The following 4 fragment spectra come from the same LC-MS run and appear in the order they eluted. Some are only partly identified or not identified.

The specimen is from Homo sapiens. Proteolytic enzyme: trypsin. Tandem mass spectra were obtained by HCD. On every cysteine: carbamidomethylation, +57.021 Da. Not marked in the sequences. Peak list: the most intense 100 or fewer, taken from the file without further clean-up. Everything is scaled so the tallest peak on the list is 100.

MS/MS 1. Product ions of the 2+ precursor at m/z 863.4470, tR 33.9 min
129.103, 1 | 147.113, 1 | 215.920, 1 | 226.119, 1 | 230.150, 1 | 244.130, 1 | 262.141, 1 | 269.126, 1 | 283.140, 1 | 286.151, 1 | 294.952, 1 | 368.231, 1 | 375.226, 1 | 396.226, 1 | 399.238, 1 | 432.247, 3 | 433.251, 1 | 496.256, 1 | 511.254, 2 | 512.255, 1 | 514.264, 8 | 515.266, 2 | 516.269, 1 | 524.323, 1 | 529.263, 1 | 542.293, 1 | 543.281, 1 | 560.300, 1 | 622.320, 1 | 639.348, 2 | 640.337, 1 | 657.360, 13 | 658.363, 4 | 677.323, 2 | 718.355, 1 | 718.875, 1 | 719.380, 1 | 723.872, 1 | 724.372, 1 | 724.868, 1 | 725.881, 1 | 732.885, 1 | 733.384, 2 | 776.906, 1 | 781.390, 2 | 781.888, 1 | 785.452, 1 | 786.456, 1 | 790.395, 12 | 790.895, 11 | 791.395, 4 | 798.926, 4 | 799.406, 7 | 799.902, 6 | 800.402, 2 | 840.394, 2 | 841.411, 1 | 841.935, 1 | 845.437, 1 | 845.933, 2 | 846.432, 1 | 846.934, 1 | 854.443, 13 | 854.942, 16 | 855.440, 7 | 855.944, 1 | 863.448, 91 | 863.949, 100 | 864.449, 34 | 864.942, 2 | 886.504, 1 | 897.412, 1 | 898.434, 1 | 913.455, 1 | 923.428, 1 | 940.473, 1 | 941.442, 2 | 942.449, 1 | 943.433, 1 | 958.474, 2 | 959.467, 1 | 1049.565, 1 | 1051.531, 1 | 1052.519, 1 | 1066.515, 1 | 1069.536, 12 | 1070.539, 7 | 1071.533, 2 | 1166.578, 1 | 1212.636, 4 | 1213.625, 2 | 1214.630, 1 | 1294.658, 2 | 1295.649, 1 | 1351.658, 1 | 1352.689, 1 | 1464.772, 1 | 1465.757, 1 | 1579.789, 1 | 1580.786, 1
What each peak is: [(129.103, "y1-H2O"), (147.113, "y1"), (226.119, "internal-PQ"), (230.150, "internal-TK"), (244.130, "y2-H2O"), (262.141, "y2"), (269.126, "b2-NH3"), (283.140, "internal-PQG"), (286.151, "b2"), (375.226, "y3"), (396.226, "internal-PQGL"), (399.238, "b3"), (432.247, "y4"), (433.251, "y4 isotope"), (496.256, "b4-H2O"), (511.254, "internal-PQGLD"), (512.255, "internal-PQGLD isotope"), (514.264, "b4"), (515.266, "b4 isotope"), (516.269, "b4 2nd isotope"), (542.293, "y5-H2O"), (543.281, "y5-NH3"), (560.300, "y5"), (639.348, "y6-H2O"), (640.337, "y6-NH3"), (657.360, "y6"), (658.363, "y6 isotope"), (677.323, "b5"), (723.872, "b12-H2O^2+"), (724.372, "b12-H2O^2+ isotope"), (724.868, "b12-H2O^2+ 2nd isotope"), (732.885, "b12^2+"), (733.384, "b12^2+ isotope"), (781.390, "b13-H2O^2+"), (781.888, "b13-H2O^2+ isotope"), (785.452, "y7"), (786.456, "y7 isotope"), (790.395, "b13^2+"), (790.895, "b13^2+ isotope"), (791.395, "b13^2+ 2nd isotope"), (798.926, "y13^2+"), (840.394, "b6"), (854.443, "parent-H2O^2+"), (854.942, "parent-NH3^2+"), (855.440, "parent-NH3^2+ isotope"), (855.944, "parent-NH3^2+ 2nd isotope"), (863.448, "parent^2+"), (863.949, "parent^2+ isotope"), (864.449, "parent^2+ 2nd isotope"), (886.504, "y8"), (923.428, "b7-H2O"), (941.442, "b7"), (942.449, "b7 isotope"), (1049.565, "y9"), (1051.531, "b8-H2O"), (1052.519, "b8-NH3"), (1069.536, "b8"), (1070.539, "b8 isotope"), (1166.578, "b9"), (1212.636, "y10"), (1294.658, "b10"), (1351.658, "b11"), (1464.772, "b12"), (1579.789, "b13"), (1580.786, "b13 isotope")]
Matches:
* ERLDYYTKPQGLDK (prob. 0.99)
Mods: none
Molecular formula: C77H120N20O25
Explained intensity: 90%

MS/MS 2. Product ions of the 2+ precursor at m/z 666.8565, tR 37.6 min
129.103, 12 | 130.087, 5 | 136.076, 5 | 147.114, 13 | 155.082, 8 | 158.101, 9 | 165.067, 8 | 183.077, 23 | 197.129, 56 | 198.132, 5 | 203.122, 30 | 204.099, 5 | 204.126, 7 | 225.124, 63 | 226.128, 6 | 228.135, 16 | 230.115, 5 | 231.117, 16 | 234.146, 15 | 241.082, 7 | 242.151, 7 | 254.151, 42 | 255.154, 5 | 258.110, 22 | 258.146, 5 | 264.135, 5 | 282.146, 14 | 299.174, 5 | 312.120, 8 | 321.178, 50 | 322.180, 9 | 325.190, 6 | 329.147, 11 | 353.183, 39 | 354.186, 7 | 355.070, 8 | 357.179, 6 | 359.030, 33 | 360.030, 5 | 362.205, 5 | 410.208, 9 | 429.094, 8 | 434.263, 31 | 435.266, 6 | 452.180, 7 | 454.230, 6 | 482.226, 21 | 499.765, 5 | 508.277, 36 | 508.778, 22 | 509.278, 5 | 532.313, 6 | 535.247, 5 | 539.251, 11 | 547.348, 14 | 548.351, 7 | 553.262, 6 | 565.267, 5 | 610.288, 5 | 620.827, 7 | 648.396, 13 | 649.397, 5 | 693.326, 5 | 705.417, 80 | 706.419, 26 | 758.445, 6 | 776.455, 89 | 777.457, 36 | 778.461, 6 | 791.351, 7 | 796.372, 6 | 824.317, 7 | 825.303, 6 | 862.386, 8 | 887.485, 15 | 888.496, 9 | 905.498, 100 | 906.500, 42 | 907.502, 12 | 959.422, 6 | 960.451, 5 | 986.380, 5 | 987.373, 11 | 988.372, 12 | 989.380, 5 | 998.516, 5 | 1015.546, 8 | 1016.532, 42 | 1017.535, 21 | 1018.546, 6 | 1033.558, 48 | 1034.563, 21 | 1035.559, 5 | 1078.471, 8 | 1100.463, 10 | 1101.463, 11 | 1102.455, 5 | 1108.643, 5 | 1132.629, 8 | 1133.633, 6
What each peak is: [(129.103, "y1-H2O"), (130.087, "y1-NH3"), (147.114, "y1"), (183.077, "b2-H2O"), (228.135, "internal-VQ"), (230.115, "internal-AGT"), (234.146, "y2"), (258.110, "internal-QE"), (282.146, "b3-H2O"), (321.178, "y3"), (322.180, "y3 isotope"), (329.147, "internal-QEA"), (357.179, "internal-VQE"), (410.208, "b4-H2O"), (434.263, "y4"), (435.266, "y4 isotope"), (508.277, "y10-H2O^2+"), (508.778, "y10-H2O^2+ isotope"), (509.278, "y10-H2O^2+ 2nd isotope"), (539.251, "b5-H2O"), (547.348, "y5"), (548.351, "y5 isotope"), (610.288, "b6-H2O"), (648.396, "y6"), (649.397, "y6 isotope"), (705.417, "y7"), (706.419, "y7 isotope"), (758.445, "y8-H2O"), (776.455, "y8"), (777.457, "y8 isotope"), (778.461, "y8 2nd isotope"), (887.485, "y9-H2O"), (888.496, "y9-H2O isotope"), (905.498, "y9"), (906.500, "y9 isotope"), (907.502, "y9 2nd isotope"), (1015.546, "y10-H2O"), (1016.532, "y10-NH3"), (1017.535, "y10-NH3 isotope"), (1018.546, "y10-NH3 2nd isotope"), (1033.558, "y10"), (1034.563, "y10 isotope"), (1035.559, "y10 2nd isotope"), (1132.629, "y11"), (1133.633, "y11 isotope")]
Matches:
* (+42.01)-GTVQEAGTLLSSK (prob. 0.99)
Mods: acetylation on the N-terminus
Molecular formula: C56H97N15O22
Explained intensity: 61%

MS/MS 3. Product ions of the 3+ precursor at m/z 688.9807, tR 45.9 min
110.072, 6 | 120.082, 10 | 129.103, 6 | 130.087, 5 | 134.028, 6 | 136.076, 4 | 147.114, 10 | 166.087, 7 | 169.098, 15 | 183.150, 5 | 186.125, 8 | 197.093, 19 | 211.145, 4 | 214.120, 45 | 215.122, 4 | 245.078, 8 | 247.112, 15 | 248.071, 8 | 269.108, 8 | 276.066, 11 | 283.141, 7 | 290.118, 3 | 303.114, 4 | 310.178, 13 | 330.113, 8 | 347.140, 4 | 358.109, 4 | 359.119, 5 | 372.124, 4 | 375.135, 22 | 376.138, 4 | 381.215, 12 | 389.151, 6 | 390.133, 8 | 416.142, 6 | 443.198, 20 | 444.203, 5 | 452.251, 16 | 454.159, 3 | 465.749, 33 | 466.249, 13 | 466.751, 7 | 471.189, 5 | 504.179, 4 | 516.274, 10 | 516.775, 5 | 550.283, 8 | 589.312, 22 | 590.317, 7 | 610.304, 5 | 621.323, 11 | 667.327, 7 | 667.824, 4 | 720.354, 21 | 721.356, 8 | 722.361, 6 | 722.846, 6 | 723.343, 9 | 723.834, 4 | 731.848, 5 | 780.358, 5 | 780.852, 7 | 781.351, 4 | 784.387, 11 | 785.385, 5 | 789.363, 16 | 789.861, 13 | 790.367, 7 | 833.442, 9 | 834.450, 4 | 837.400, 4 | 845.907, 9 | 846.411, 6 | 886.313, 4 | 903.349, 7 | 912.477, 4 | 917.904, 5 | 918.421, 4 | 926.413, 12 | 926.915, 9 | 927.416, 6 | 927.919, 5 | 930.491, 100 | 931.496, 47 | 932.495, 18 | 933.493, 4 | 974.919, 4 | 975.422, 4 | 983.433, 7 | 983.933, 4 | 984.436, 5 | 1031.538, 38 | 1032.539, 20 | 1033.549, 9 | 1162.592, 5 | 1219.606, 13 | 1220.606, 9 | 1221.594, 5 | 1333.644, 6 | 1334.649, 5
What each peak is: [(110.072, "imm. H"), (129.103, "y1-H2O"), (130.087, "y1-NH3"), (136.076, "imm. Y"), (147.114, "y1"), (183.150, "internal-PL-CO"), (197.093, "b2-H2O"), (211.145, "internal-PL"), (245.078, "internal-DE"), (248.071, "internal-N(+0.98)C-CO"), (269.108, "internal-MH"), (276.066, "internal-N(+0.98)C"), (290.118, "internal-GMT"), (303.114, "internal-NGM"), (310.178, "y2"), (347.140, "a3"), (358.109, "b3-NH3"), (359.119, "internal-DEN"), (375.135, "b3"), (376.138, "b3 isotope"), (381.215, "y3"), (389.151, "internal-N(+0.98)CL"), (416.142, "internal-DENG"), (452.251, "y4"), (465.749, "y8^2+"), (466.249, "y8^2+ isotope"), (466.751, "y8^2+ 2nd isotope"), (471.189, "b4-NH3"), (504.179, "internal-N(+0.98)CLD"), (516.274, "y9^2+"), (516.775, "y9^2+ isotope"), (550.283, "internal-PLMHA"), (589.312, "y5"), (590.317, "y5 isotope"), (610.304, "y11^2+"), (621.323, "internal-PLMHAA"), (667.327, "y12^2+"), (667.824, "y12^2+ isotope"), (720.354, "y6"), (721.356, "y6 isotope"), (722.361, "y6 2nd isotope"), (722.846, "y13-H2O^2+"), (723.343, "y13-H2O^2+ isotope"), (731.848, "y13^2+"), (780.358, "y14-H2O^2+"), (780.852, "y14-NH3^2+"), (781.351, "y14-NH3^2+ isotope"), (789.363, "y14^2+"), (789.861, "y14^2+ isotope"), (790.367, "y14^2+ 2nd isotope"), (833.442, "y7"), (834.450, "y7 isotope"), (845.907, "y15^2+"), (846.411, "y15^2+ isotope"), (903.349, "b8"), (930.491, "y8"), (931.496, "y8 isotope"), (932.495, "y8 2nd isotope"), (933.493, "y8 3rd isotope"), (974.919, "y17-NH3^2+"), (975.422, "y17-NH3^2+ isotope"), (983.433, "y17^2+"), (983.933, "y17^2+ isotope"), (984.436, "y17^2+ 2nd isotope"), (1031.538, "y9"), (1032.539, "y9 isotope"), (1033.549, "y9 2nd isotope"), (1219.606, "y11"), (1220.606, "y11 isotope"), (1333.644, "y12"), (1334.649, "y12 isotope")]
Matches:
* VN(+0.98)CLDENGMTPLMHAAYK (prob. 0.99)
Mods: deamidation on N2
Molecular formula: C87H137N23O29S3
Explained intensity: 76%

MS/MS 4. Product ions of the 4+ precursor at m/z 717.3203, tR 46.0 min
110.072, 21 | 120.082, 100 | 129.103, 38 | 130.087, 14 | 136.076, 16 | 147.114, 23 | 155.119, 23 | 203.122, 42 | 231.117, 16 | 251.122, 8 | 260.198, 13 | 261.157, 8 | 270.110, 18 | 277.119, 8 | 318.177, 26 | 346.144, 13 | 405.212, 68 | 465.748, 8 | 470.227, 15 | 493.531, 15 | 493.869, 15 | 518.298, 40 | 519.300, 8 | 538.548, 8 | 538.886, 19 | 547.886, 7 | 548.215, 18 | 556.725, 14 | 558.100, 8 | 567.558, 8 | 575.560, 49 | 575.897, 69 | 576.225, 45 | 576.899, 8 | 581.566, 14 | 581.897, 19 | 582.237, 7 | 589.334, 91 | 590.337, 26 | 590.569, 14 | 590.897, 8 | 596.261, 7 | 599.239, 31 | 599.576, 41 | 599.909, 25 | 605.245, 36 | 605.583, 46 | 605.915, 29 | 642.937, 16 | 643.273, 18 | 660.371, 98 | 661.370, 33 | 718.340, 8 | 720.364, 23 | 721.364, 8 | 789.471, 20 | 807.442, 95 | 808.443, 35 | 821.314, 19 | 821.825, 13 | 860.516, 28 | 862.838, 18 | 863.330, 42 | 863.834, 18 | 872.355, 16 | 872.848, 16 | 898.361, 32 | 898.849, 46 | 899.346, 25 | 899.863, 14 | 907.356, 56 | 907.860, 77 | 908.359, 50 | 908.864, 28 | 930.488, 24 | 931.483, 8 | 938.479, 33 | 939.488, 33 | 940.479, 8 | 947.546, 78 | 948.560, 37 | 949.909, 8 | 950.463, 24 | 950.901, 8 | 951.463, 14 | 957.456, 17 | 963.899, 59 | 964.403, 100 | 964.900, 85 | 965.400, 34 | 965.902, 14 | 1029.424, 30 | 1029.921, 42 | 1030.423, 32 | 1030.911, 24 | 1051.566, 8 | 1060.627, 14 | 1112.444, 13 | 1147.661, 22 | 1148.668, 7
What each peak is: [(110.072, "imm. H"), (120.082, "imm. F"), (129.103, "y1-H2O"), (130.087, "y1-NH3"), (136.076, "imm. Y"), (147.114, "y1"), (261.157, "y2"), (318.177, "y3"), (405.212, "y4"), (518.298, "y5"), (519.300, "y5 isotope"), (548.215, "b14^3+"), (581.897, "b15^3+"), (582.237, "b15^3+ isotope"), (589.334, "y6"), (590.337, "y6 isotope"), (605.583, "b16^3+"), (605.915, "b16^3+ isotope"), (660.371, "y7"), (661.370, "y7 isotope"), (807.442, "y8"), (808.443, "y8 isotope"), (872.355, "b15^2+"), (907.860, "b16^2+"), (908.359, "b16^2+ isotope"), (908.864, "b16^2+ 2nd isotope"), (938.479, "y9"), (939.488, "y9 isotope"), (964.403, "b17^2+"), (964.900, "b17^2+ isotope"), (965.400, "b17^2+ 2nd isotope"), (965.902, "b17^2+ 3rd isotope"), (1029.921, "b18^2+"), (1030.423, "b18^2+ isotope"), (1051.566, "y10")]
Matches:
* HGADVNCHQHEHGYTALMFAALSGNK as its M+1 isotope (prob. 0.50)
* HGADVN(+0.98)CHQHEHGYTALMFAALSGNK (prob. 0.25)
* HGADVNCHQ(+0.98)HEHGYTALMFAALSGNK (prob. 0.15)